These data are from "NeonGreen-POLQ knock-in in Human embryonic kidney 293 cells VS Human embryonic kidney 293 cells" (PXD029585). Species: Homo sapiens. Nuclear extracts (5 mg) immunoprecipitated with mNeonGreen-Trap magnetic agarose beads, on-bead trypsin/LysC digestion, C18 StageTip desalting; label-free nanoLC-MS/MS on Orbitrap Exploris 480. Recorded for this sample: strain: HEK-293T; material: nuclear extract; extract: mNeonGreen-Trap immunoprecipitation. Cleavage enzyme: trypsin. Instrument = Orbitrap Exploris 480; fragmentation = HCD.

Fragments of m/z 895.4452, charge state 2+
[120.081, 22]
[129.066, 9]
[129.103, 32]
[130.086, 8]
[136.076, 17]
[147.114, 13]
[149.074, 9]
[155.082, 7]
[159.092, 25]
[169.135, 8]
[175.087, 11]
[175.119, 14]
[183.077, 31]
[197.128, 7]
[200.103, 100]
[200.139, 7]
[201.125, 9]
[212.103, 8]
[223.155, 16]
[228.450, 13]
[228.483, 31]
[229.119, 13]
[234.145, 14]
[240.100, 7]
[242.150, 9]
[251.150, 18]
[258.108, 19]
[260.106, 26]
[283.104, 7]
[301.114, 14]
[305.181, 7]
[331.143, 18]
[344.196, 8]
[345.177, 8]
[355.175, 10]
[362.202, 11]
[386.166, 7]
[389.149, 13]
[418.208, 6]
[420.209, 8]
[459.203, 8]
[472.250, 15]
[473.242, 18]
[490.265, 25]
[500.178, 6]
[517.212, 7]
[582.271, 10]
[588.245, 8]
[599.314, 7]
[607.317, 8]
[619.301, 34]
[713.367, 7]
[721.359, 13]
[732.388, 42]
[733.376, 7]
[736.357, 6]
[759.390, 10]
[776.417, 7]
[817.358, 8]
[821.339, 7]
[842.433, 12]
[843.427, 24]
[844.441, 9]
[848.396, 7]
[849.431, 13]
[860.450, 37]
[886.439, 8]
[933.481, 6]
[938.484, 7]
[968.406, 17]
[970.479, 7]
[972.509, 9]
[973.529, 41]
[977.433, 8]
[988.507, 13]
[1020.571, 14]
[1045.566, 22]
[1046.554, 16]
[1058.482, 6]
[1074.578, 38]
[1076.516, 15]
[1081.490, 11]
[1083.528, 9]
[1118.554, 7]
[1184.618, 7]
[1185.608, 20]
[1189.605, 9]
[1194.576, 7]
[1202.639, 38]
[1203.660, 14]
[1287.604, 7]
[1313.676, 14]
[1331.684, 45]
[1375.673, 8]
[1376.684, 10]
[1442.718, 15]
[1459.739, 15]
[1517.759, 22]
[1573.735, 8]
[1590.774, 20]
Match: AQMQEQTLQLEQQSK [99%]
Modified residues: none
Chemical formula: C73H124N22O28S
Theoretical neutral mass: 1788.8676 Da
Cleavages seen: 13 of 14
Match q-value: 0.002
Specificity: one end was not made by the enzyme
Stretches of unproven order: A1-Q2
Peak assignments: 129.103 (y1-H2O), 130.086 (y1-NH3), 147.114 (y1), 183.077 (b2-NH3), 200.103 (b2), 234.145 (y2), 240.100 (internal QE-H2O), 242.150 (internal LQ), 258.108 (internal QE), 260.106 (internal QM), 331.143 (b3), 344.196 (y3-H2O), 345.177 (y3-NH3), 362.202 (y3), 386.166 (internal QEQ), 389.149 (internal MQE), 459.203 (b4), 472.250 (y4-H2O), 473.242 (y4-NH3), 490.265 (y4), 588.245 (b5), 619.301 (y5), 721.359 (y12-H2O++), 732.388 (y6), 817.358 (b7), 842.433 (y7-H2O), 843.427 (y7-NH3), 860.450 (y7), 886.439 (prec-H2O++), 973.529 (y8), 1058.482 (b9), 1074.578 (y9), 1184.618 (y10-H2O), 1185.608 (y10-NH3), 1202.639 (y10), 1313.676 (y11-H2O), 1331.684 (y11), 1442.718 (y12-NH3), 1459.739 (y12), 1573.735 (y13-NH3), 1590.774 (y13)